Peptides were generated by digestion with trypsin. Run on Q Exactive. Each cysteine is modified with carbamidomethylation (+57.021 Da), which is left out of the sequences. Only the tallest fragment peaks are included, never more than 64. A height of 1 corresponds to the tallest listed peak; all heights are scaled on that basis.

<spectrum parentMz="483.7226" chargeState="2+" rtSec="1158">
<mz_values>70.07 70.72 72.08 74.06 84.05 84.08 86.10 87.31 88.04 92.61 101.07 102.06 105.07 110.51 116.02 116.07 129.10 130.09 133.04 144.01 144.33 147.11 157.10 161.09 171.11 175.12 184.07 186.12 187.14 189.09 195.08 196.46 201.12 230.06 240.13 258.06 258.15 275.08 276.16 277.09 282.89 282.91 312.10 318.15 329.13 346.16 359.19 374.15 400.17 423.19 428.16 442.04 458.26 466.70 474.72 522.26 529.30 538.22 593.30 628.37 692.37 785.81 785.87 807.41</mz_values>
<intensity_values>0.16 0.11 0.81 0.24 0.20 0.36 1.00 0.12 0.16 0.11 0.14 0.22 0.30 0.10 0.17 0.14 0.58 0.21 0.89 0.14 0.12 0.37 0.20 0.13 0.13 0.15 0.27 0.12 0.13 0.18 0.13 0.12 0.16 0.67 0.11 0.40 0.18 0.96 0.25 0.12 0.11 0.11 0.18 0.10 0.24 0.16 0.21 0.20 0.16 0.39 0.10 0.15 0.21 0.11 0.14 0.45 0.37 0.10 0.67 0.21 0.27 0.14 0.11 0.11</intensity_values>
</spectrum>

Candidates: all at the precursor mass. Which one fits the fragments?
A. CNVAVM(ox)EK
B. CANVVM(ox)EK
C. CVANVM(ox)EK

Final answer: A, CNVAVM(ox)EK.

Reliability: 99%
Peak labels:
- immonium V, 72.08
- immonium E-H2O, 84.05
- immonium K-NH3, 84.08
- immonium E, 102.06
- y1-H2O, 129.10
- y1-NH3, 130.09
- a1, 133.04
- y1, 147.11
- int. VA, 171.11
- b2-NH3, 258.06
- y2-H2O, 258.15
- b2, 275.08
- y2, 276.16
- int. M(ox)E, 277.09
- int. AVM(ox), 318.15
- a3, 346.16
- y3-CH4SO, 359.19
- b3, 374.15
- y3, 423.19
- b4-NH3, 428.16
- y4-CH4SO, 458.26
- p-H2O++, 474.72
- y4, 522.26
- y5-CH4SO, 529.30
- y5, 593.30
- y6-CH4SO, 628.37
- y6, 692.37